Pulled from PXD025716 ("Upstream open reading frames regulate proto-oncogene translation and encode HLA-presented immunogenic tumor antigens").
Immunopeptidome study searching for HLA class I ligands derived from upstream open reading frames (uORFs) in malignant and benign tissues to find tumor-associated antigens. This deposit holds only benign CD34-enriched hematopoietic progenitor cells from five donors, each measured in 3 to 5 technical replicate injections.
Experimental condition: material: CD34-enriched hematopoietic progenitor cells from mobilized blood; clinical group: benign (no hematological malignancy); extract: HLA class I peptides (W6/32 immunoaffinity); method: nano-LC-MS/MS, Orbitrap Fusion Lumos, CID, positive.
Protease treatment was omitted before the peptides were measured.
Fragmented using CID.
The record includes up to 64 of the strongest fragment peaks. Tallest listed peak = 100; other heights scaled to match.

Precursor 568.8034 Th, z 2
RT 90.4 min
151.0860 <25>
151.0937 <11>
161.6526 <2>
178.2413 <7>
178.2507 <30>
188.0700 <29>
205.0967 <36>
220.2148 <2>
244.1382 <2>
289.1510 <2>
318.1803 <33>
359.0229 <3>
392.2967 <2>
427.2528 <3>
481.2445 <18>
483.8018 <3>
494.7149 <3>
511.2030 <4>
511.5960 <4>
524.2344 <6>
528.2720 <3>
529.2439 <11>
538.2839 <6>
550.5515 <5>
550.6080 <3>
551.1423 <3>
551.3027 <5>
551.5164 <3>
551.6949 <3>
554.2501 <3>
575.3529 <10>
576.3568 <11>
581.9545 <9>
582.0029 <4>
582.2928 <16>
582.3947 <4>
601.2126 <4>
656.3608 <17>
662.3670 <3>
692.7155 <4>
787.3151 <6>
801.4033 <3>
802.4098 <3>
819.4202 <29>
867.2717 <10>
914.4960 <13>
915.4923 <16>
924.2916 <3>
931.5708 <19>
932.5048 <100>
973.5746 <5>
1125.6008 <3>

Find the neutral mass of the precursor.
1135.592 Da; that is (m/z − 1.00728) times 2.

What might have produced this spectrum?
VVLDQTYLW
Probability: 99%

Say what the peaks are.
y1 = 205.0967, y2 = 318.1803, y3 = 481.2445, y4 = 582.2928, b4 = 427.2528, b6 = 656.3608, b7 = 819.4202, b8 = 932.5048, b5-NH3 = 538.2839, b7-H2O = 801.4033, b8-H2O = 914.4960, b8-NH3 = 915.4923, b7-H2O 13C = 802.4098

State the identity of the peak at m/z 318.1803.
The ion y2 accounts for m/z 318.1803: the last 2 residues (LW), charge 1+.

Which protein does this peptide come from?
Translation initiation factor eIF2B subunit epsilon (EIF2B5, Q13144), residues 389 to 397.

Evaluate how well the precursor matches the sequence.
The expected m/z is 568.8030, making the error +0.8 ppm.